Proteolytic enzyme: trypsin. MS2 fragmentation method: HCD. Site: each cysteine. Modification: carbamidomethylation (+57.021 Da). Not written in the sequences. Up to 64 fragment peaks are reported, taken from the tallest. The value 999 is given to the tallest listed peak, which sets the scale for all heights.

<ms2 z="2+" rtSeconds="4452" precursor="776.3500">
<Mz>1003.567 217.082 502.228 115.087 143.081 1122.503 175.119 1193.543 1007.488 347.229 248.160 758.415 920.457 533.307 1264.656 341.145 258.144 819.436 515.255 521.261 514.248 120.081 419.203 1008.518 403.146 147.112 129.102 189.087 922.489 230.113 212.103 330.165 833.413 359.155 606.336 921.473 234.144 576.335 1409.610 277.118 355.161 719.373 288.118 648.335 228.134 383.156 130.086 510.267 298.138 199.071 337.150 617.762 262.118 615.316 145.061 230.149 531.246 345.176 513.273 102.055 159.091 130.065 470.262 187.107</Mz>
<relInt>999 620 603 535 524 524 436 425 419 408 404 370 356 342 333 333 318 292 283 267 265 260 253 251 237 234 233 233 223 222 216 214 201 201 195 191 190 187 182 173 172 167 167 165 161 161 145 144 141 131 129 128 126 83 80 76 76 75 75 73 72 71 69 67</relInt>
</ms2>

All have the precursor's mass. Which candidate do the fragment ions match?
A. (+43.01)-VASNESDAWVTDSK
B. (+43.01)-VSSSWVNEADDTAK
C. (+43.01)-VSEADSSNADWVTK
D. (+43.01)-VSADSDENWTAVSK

Choice C ((+43.01)-VSEADSSNADWVTK).

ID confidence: 99%
Assigned peaks: 147.112 [y1 +K], 248.160 [y2 +T], 347.229 [y3 +V], 533.307 [y4 +W], 648.335 [y5 +D], 719.373 [y6 +A], 833.413 [y7 +N], 920.457 [y8 +S], 1007.488 [y9 +S], 1122.503 [y10 +D], 1193.543 [y11 +A], 1409.610 [y13 +SE], 143.081 [b1 +(+43.01)-V], 230.113 [b2 +S], 359.155 [b3 +E], 129.102 [y1-H2O], 130.086 [y1-NH3], 230.149 [y2-H2O], 212.103 [b2-H2O], 341.145 [b3-H2O], 115.087 [a1], 288.118 [int SEA], 403.146 [int SEAD], 502.228 [int DWVT], 102.055 [E immonium], 159.091 [W immonium]